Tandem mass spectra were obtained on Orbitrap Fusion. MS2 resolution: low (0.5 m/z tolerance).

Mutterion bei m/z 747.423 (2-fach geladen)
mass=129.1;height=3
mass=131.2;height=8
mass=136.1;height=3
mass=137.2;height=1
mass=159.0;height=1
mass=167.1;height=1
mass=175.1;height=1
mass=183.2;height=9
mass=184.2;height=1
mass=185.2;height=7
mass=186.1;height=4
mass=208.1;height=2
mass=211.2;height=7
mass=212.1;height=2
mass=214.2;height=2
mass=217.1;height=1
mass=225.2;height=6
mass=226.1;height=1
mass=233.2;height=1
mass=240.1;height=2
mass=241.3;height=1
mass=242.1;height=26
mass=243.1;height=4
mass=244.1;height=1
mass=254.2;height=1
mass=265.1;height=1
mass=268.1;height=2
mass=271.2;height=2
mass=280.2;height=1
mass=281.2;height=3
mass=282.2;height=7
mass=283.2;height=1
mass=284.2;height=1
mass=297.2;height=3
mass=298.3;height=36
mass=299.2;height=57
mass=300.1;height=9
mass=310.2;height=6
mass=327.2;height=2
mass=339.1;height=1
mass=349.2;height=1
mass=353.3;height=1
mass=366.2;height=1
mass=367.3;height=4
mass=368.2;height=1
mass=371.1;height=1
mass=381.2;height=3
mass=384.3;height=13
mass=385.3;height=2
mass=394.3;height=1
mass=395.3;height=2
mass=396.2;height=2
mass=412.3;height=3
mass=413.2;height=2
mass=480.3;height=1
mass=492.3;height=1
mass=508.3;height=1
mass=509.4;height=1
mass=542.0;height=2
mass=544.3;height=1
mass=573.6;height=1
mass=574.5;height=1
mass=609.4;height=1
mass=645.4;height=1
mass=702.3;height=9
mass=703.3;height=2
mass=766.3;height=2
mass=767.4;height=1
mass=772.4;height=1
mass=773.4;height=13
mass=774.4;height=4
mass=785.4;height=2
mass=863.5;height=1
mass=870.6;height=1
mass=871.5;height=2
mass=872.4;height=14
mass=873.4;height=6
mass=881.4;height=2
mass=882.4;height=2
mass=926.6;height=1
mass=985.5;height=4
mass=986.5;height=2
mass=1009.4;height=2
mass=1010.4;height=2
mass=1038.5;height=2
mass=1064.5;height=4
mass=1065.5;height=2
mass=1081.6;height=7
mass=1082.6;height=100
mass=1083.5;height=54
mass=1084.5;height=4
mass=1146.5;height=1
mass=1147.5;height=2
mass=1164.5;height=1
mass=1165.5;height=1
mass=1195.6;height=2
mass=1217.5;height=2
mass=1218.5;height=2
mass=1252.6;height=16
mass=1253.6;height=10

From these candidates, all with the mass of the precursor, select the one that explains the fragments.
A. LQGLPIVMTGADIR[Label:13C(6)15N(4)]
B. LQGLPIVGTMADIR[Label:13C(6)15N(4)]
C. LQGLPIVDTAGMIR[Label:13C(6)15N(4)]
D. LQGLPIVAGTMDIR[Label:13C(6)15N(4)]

D

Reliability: confident
Fragment matches: y10 = 1082.6, b3 = 299.2, y10 isotope = 1083.5, y2 = 298.3, b2 = 242.1, y12 = 1252.6, y8 = 872.4, y7 = 773.4, a4 = 384.3, y12 isotope = 1253.6, y6 = 702.3, b11 = 1081.6, b3-NH3 = 282.2, y1 = 185.2, b2-NH3 = 225.2, y8 isotope = 873.4, y9 = 985.5, y7 isotope = 774.4, b4 = 412.3, y6 isotope = 703.3, y3 = 413.2, y10++ = 542.0, y11 = 1195.6, a2 = 214.2, y9 isotope = 986.5